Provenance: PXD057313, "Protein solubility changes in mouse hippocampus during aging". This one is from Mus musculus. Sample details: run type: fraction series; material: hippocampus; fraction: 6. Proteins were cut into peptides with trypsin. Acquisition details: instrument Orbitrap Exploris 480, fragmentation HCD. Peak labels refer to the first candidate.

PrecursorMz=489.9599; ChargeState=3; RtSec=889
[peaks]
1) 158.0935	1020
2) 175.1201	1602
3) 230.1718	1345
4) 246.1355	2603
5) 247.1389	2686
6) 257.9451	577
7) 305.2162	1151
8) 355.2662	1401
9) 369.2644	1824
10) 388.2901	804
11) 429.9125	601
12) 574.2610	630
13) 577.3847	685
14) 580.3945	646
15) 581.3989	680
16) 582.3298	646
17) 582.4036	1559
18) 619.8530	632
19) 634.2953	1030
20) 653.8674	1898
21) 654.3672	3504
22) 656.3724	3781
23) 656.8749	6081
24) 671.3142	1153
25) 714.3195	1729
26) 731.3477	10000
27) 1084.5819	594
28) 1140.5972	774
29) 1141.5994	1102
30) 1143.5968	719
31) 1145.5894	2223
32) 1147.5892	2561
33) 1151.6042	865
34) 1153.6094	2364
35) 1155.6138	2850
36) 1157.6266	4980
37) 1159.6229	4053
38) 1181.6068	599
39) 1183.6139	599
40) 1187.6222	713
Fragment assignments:
y1 +R	175.12
y8	634.30
y9 +P	731.35
b1 2+ +[TMTpro]-K[TMTpro]	369.26
y1-NH3	158.09
y9-NH3	714.32
intact tag	305.22
Peptide: [TMTpro]-K[TMTpro]PGGSSGGGR
ID confidence: 0.90
Modified residues: a TMTpro tag on the N-terminus and a TMTpro tag on K1; Formula: C49[13C]14H108N16[15N]4O19; Theoretical neutral mass: 1466.8451 Da; Precursor error: +8.7 ppm; Matched intensity: 24%; Cleavages seen: 3 of 9; Taxon: Mus musculus; Precursor neutral mass: 1466.858 Da; Residues the ladder does not order: G3-G9